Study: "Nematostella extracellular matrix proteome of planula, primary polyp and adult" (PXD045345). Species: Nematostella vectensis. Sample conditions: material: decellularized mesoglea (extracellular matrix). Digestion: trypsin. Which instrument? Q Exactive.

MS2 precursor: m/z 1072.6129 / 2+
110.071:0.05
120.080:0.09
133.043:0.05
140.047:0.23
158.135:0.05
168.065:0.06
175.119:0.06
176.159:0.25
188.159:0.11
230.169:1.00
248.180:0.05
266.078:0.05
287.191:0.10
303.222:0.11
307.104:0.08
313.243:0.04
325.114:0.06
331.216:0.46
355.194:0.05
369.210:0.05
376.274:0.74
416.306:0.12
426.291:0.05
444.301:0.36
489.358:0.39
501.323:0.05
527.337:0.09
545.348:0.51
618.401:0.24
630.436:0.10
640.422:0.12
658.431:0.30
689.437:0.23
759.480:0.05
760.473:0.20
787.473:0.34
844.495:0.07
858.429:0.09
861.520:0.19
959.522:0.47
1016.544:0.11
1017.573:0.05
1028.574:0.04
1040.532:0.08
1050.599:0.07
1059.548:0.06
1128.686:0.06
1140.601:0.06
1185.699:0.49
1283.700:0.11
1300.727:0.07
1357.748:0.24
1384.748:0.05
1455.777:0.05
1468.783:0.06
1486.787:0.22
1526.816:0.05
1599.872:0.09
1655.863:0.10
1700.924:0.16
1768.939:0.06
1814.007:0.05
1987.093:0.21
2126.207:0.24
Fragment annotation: 230.169 intact tag | 303.222 a1+ | 331.216 b1+ | 369.210 internal GPLT | 376.274 y1+ | 416.306 a2+ | 426.291 b2-H2O+ | 444.301 b2+ | 489.358 y2+ | 527.337 b3-H2O+ | 545.348 b3+ | 618.401 y3+ | 630.436 a4+ | 640.422 b4-H2O+ | 658.431 b4+ | 689.437 y4+ | 759.480 a5+ | 760.473 y5+ | 787.473 b5+ | 844.495 b6+ | 861.520 y6+ | 959.522 b7+ | 1016.544 b8+ | 1128.686 y9+ | 1185.699 y10+ | 1283.700 b11+ | 1300.727 y11+ | 1357.748 y12+ | 1384.748 b12+ | 1455.777 b13+ | 1468.783 y13-H2O+ | 1486.787 y13+ | 1526.816 b14+ | 1599.872 y14+ | 1655.863 b15+ | 1700.924 y15+ | 1768.939 b16+ | 1814.007 y16+
First choice: (tmt)-TITIEGDGGPLTAAELK(tmt)
P(correct): 0.99
Lower-ranked matches: nothing close
Modified residues: a TMT 6/10/11-plex tag on the N-terminus and a TMT 6/10/11-plex tag on K17 | Calculated mass: 2143.2142 Da | Precursor mass error: -1.4 ppm | Backbone bonds with an ion: 14 of 16 | Protein match: FERM adjacent domain-containing protein (NEMVEDRAFT_v1g171267, A7SJJ2) | Protein's organism: Nematostella vectensis | Residues whose order the peaks leave open: G9-L11